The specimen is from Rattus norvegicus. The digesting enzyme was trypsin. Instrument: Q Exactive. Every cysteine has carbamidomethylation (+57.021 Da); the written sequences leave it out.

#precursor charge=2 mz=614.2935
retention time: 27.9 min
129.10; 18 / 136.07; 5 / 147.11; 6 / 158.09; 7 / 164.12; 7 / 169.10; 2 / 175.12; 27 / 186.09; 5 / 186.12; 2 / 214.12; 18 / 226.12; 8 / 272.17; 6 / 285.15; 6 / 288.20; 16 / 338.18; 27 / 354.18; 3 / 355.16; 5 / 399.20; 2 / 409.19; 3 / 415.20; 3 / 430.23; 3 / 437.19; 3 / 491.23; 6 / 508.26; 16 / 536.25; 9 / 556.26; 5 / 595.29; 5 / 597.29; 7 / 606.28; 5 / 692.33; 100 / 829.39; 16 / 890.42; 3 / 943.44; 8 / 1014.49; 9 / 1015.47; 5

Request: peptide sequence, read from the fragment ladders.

A neutral mass of 1226.572 Da follows from the precursor at m/z 614.2935 with charge 2+.

y ions, from the C-terminus, starting at water plus a proton (19.018):
y1 175.12: +156.10 = R
y2 338.18: +163.06 = Y
y4 595.29: +257.11 = a gap, perhaps A + W, or E + Q
y5 692.33: +97.04 = P
y6 829.39: +137.06 = H
y7 943.44: +114.05 = N
y8 1014.49: +71.05 = A
Interval from the last y ion to the full peptide (MH+): 213.09 = an unread stretch

Beginning at a proton (1.007), read the b ions from the N-terminus:
b2 214.12: +213.11 = a gap, perhaps G + R, or N + V
b3 285.15: +71.03 = A
b4 399.20: +114.05 = N
b5 536.25: +137.05 = H
b(n) 890.42: +354.17 = an unread stretch
From the last b ion up to MH+ less water: 319.15 = a gap, perhaps R + Y

Partial sequence: <gap 213.11>ANHP<gap 257.11>YR.

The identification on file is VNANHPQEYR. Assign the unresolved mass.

VN accounts for the 213.11 gap (calc. 213.111).
QE accounts for the 257.11 gap (calc. 257.101).
Total: 1226.579 Da calculated, 1226.572 Da from the precursor.

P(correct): 0.99
Marked peaks:
136.07  imm Y
158.09  y1-NH3
175.12  y1
186.09  internal NA
186.12  a2
214.12  b2
226.12  internal PQ
285.15  b3
338.18  y2
355.16  internal PQE
399.20  b4
415.20  y6(2+)
437.19  internal NANH
508.26  a5
536.25  b5
556.26  y9-NH3(2+)
595.29  y4
692.33  y5
829.39  y6
890.42  b8
943.44  y7
1014.49  y8